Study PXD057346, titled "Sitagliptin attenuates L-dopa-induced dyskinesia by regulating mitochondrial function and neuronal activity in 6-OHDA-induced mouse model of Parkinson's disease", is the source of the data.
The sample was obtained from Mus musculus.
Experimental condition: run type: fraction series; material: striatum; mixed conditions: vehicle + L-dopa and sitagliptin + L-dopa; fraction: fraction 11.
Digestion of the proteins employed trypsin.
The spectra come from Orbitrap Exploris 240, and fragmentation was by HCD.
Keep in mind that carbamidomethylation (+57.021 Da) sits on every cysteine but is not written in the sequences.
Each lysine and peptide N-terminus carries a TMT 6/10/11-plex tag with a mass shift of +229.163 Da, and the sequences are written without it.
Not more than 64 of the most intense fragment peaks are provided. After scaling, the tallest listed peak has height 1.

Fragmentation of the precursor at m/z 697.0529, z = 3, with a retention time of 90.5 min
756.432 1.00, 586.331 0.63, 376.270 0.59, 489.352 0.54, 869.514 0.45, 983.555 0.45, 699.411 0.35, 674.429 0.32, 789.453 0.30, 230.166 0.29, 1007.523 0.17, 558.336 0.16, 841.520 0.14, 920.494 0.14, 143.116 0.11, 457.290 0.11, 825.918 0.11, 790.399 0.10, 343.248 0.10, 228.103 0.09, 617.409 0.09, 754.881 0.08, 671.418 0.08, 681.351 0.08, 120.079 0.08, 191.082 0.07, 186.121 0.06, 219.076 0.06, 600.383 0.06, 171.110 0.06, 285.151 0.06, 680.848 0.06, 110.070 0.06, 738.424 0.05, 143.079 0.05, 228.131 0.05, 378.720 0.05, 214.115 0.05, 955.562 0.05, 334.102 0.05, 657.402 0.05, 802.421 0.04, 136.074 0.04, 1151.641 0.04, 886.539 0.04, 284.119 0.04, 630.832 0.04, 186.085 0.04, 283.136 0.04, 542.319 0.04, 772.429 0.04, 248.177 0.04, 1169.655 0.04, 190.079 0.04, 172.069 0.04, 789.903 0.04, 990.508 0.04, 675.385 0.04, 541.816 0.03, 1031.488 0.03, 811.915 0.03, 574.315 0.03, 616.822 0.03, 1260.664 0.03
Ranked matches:
* LNEIGLNVSMDGQLK, secure
Modified residues: only the fixed ones
Monoisotopic mass: 2088.1655 Da
Matched intensity: 82%
Backbone bonds with an ion: 14 of 14
Measured neutral mass: 2088.137 Da
Fragment ions:
756.43  b5
586.33  b3
376.27  y1
489.35  y2
869.51  b6
983.56  b7
699.41  b4
674.43  y4
789.45  y5
230.17  whole tag
1007.52  y7
558.34  a3
841.52  a6
920.49  y6
143.12  int. IG-CO
457.29  b2
343.25  b1
617.41  y3
671.42  a4
191.08  int. SM-CO
186.12  int. NV-CO
219.08  int. SM
600.38  y3-NH3
171.11  int. IG
285.15  int. GLN
738.42  b5-H2O
228.13  int. LN
214.12  int. NV
955.56  a7
334.10  int. SMD
657.40  y4-NH3
1151.64  b9-H2O
186.09  int. GQ
772.43  y5-NH3
1169.66  b9